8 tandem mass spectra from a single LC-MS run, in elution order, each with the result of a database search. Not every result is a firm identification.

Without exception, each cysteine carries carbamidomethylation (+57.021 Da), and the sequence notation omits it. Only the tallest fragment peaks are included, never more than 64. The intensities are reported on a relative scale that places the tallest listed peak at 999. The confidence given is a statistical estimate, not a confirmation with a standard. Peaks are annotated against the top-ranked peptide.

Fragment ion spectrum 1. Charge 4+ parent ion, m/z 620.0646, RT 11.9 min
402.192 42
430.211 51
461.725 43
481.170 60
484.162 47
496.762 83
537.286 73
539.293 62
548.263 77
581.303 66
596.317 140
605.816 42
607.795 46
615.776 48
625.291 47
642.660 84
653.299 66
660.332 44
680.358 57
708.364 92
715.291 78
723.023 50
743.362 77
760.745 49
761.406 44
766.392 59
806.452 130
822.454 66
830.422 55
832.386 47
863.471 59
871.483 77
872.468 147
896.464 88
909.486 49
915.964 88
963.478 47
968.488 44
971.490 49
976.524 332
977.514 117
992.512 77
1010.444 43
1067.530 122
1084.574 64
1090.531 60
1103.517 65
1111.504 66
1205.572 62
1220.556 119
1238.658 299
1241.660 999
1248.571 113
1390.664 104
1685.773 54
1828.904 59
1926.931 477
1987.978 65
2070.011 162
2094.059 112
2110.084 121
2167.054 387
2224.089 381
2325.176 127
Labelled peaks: 539.293 (y5), 596.317 (y6), 806.452 (y8), 863.471 (y9), 976.524 (y10), 708.364 (y15^2+), 1828.904 (y19), 963.478 (y20^2+), 642.660 (y20^3+), 2070.011 (y22), 2167.054 (y23), 723.023 (y23^3+), 2224.089 (y24), 1103.517 (b25^2+)
Suggested sequence: GPVGPSGPP(ox)GKDGTSGHP(ox)GPIGPP(ox)GPR, probability 35%

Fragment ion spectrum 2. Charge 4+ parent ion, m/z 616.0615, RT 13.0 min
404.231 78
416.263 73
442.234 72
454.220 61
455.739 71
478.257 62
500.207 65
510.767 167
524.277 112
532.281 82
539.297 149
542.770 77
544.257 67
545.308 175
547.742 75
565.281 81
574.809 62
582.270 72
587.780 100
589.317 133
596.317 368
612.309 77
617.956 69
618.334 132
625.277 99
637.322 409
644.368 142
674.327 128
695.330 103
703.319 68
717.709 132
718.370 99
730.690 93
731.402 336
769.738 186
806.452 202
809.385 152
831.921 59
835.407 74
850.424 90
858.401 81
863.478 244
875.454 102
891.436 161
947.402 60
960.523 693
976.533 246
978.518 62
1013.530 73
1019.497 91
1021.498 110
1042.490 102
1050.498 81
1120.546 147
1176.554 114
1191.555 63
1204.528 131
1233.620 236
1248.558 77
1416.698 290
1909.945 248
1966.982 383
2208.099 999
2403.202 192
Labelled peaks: 442.234 (y4), 539.297 (y5), 596.317 (y6), 806.452 (y8), 863.478 (y9), 960.523 (y10), 850.424 (y18^2+), 1909.945 (y20), 637.322 (y20^3+), 1966.982 (y21), 2208.099 (y24), 730.690 (b25^3+), 612.309 (y13-H2O^2+)
Suggested sequence: GPVGPSGPP(ox)GKDGTSGHPGPIGPP(ox)GPR, probability 25%

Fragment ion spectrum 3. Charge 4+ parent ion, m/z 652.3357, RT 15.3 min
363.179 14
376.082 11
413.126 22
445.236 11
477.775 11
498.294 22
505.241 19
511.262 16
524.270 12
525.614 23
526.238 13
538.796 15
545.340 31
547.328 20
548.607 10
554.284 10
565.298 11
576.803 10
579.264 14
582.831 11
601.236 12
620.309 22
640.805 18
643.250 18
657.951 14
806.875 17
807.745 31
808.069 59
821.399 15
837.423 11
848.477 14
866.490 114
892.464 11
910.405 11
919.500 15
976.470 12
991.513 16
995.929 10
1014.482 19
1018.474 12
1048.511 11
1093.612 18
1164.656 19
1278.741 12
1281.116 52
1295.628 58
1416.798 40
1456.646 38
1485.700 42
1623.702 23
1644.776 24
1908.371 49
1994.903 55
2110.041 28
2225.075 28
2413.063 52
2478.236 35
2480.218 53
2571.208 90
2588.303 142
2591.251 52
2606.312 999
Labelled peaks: no ion series assigned
Suggested sequence: unidentified

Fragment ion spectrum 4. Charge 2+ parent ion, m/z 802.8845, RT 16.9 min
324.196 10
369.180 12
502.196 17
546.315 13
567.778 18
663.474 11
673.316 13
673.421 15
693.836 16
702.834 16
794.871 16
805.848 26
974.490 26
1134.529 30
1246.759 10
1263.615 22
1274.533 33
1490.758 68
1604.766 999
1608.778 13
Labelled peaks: 974.490 (y9), 1134.529 (y10), 1274.533 (b11), 324.196 (b3-H2O), 1604.766 (parent)
Suggested sequence: DLLECADDRADLAK, probability 60%

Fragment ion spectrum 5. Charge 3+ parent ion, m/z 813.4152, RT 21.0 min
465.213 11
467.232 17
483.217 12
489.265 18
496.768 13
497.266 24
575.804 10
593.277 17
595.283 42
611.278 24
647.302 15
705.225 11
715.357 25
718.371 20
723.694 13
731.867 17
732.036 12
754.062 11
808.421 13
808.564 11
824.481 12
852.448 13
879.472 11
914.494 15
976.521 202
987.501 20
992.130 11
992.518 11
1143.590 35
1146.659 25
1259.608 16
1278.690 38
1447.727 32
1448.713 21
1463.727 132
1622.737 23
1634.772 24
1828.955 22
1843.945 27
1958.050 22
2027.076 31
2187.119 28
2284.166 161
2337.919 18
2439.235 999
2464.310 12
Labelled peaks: 879.472 (y9), 976.521 (y10), 914.494 (y19^2+), 2027.076 (y22), 2284.166 (y25), 483.217 (b6), 611.278 (b8), 731.867 (b17^2+), 595.283 (y6-NH3), 465.213 (b6-H2O), 593.277 (b8-H2O)
Suggested sequence: GPP(ox)GSAGAPGKDGLNGLPGPIGP(ox)P(ox)GPR, probability 15%; else GPP(ox)GSAGAPGKDGLNGLPGPIGPP(ox)GP(ox)R, probability 15%
The site of the modification is ambiguous.

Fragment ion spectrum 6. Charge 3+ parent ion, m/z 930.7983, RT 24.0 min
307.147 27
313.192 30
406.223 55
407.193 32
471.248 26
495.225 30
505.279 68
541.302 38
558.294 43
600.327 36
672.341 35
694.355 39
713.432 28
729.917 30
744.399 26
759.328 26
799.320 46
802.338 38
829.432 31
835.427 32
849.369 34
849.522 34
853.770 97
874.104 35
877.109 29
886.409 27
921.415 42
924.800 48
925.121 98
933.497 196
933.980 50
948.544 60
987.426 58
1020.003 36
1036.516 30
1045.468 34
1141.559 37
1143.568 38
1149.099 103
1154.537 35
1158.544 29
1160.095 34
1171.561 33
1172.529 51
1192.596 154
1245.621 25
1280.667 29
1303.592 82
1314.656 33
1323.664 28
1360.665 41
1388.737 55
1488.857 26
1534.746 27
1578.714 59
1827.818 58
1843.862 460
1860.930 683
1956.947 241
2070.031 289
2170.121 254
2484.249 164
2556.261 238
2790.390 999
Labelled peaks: 307.147 (y2), 505.279 (y4), 886.409 (y7), 1172.529 (y10), 1303.592 (y11), 759.328 (y13^2+), 1843.862 (y16), 1956.947 (y17), 2070.031 (y18), 1149.099 (y20^2+), 1192.596 (y21^2+), 2556.261 (y23), 407.193 (b4), 1388.737 (b13), 744.399 (b14^2+), 1143.568 (b21^2+), 2484.249 (b23), 1154.537 (y10-H2O), 924.800 (parent-H2O^3+), 925.121 (parent-NH3^3+), 2790.390 (parent), 672.341 (int. PSK(me)DVM)
Suggested sequence: YAATSQVLLPSK(me)DVMQGTDEHVVCK, probability 60%; else YAATSQVLLPSKD(me)VMQGTDEHVVCK, probability 30%
The site of the modification is ambiguous.

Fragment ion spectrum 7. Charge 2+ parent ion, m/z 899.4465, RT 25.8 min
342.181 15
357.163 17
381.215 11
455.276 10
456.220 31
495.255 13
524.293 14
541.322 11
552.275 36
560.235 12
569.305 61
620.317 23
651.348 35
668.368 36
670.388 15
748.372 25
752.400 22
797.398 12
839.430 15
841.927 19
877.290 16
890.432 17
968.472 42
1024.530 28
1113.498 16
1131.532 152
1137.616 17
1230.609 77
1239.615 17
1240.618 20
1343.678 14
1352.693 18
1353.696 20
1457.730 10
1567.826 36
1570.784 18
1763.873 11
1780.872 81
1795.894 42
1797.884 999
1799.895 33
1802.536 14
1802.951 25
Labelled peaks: 620.317 (y5), 748.372 (y6), 1024.530 (y8), 1137.616 (y9), 569.305 (y9^2+), 1352.693 (y11), 1567.826 (y13), 841.927 (y14^2+), 560.235 (b5), 890.432 (parent-H2O^2+), 1797.884 (parent), 1353.696 (y11 isotope)
Suggested sequence: DN(deam)SKNTLYLQMNSLR, probability 80%; else DNSKN(deam)TLYLQMNSLR, probability 5%
The site of the modification is ambiguous.

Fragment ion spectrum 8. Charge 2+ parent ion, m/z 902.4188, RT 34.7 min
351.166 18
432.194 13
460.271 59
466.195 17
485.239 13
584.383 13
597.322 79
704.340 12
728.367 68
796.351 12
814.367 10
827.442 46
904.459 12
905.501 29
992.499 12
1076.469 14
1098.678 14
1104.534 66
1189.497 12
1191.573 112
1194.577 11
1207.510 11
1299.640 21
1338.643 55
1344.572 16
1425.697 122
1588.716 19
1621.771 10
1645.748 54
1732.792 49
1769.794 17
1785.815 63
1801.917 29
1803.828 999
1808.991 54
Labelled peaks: 460.271 (y3), 597.322 (y4), 728.367 (y5), 1732.792 (y15), 1076.469 (b11), 1207.510 (b12), 1344.572 (b13), 1189.497 (b12-H2O), 1803.828 (parent)
Suggested sequence: AASGFTFSSYGMHWVR, probability 80%

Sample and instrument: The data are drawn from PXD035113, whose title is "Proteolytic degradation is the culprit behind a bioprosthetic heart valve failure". The sample was prepared from Homo sapiens. Proteolytic enzyme: trypsin. Measurements were performed with maXis as the instrument.